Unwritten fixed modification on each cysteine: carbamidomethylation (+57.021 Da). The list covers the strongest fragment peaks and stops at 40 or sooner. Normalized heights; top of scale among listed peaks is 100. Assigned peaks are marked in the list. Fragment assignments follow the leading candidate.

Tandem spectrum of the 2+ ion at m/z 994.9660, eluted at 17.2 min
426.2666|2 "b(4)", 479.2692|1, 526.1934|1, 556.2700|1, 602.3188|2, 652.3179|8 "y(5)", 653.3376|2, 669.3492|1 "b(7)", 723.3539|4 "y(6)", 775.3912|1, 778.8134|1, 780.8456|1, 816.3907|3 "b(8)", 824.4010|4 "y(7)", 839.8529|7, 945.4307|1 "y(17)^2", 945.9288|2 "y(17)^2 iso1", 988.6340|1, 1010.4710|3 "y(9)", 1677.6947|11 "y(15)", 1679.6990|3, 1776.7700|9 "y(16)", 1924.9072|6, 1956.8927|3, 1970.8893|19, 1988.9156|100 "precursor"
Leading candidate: VLVNGGEM[+15.9949]YGETAGCFIR (confident)
Bonds covered: 10 of 17
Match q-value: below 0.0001
Protein match: cysteine-S-conjugate beta-lyase (Amuc_1798, B2UN05)
Position in protein: 346-363
Species: Akkermansia muciniphila
Precursor neutral mass: 1987.917 Da

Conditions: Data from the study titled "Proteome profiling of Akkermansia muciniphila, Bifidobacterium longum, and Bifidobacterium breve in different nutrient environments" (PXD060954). The sample comes from Akkermansia muciniphila ATCC BAA-835. Sample details: strain: ATCC BAA-835; treatment: monoculture; medium: BHI base medium; material: cell pellet; time: 24 h. Protease used: trypsin. Instrument = timsTOF Pro.